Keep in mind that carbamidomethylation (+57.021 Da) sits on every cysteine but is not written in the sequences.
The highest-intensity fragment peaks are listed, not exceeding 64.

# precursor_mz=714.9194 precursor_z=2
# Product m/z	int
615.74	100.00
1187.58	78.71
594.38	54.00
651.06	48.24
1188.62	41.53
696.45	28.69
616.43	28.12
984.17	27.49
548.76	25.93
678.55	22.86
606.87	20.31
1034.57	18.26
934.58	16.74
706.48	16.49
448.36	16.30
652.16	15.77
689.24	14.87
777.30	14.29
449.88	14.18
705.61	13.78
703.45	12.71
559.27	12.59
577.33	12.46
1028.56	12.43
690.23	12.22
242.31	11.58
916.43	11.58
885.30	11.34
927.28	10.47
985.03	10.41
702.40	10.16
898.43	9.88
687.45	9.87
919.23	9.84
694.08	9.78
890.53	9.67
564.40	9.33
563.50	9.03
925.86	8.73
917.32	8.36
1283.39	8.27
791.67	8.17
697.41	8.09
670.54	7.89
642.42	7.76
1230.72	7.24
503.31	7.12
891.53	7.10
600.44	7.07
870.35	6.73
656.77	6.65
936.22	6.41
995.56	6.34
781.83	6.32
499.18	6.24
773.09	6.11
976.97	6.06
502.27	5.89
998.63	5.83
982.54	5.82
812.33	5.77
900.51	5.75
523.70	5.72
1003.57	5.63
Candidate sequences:
  KLPSILVDETSVK (confidence 0.99)
Modifications: none
Precursor error: +0.5 ppm
Intensity explained: 31%
Backbone bonds with an ion: 7 of 12
From protein: Proteasome subunit alpha type (KP509_01G066300, A0A8T2VM49)
Location: 51-63
Taxon: Ceratopteris richardii
Neutral mass: 1427.824 Da
Order not fixed by the main ion series: P3-S4, V7-E9, S11-K13
Annotation: 242.31 b2 | 502.27 y9++ | 548.76 b10++ | 594.38 y11++ | 651.06 y12++ | 777.30 y7 | 890.53 y8 | 891.53 y8 isotope | 995.56 b9 | 1003.57 y9 | 1187.58 y11 | 1188.62 y11 isotope

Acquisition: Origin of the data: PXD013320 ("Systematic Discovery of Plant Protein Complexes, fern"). This sample is of Ceratopteris richardii origin. Sample conditions: run type: fraction series; material: frond extract; extract: native extract, size exclusion chromatography. Digestion of the proteins employed trypsin. Spectrometer: Orbitrap Fusion. Low-resolution MS/MS; allow 0.5 m/z on fragment masses.